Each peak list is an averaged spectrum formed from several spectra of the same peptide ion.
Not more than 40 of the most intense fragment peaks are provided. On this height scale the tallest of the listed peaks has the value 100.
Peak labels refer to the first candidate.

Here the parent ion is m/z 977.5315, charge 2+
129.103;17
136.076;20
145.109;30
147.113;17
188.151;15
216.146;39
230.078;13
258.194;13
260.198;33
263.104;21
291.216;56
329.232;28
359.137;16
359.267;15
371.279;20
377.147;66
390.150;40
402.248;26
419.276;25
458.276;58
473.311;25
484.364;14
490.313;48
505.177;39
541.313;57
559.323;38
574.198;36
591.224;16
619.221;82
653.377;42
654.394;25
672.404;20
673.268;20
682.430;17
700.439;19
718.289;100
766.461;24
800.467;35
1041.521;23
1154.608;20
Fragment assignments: y1 at 291.216, y2 at 419.276, y3 at 490.313, y4 at 653.377, y5 at 766.461, y7 at 1041.521, y8 at 1154.608, b1 at 216.146, b2 at 329.232, b3 at 458.276, b4 at 559.323, b5 at 672.404, b6 at 800.467, y2-NH3 at 402.248, b4-H2O at 541.313, b5-H2O at 654.394, a1 at 188.151, immonium Y at 136.076, cleaved tag at 145.109
Peptide: (+144.10)-AIETLQLC(+57.02)DIYAQK(+144.10)
Confidence: confident
Competing matches: -
Formula: C81[13C]6H144N20[15N]2O26S; Theoretical neutral mass: 1953.0485 Da; Backbone bonds with an ion: 12 of 13

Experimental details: Species of origin: Plasmodium falciparum. Fragmentation type: HCD.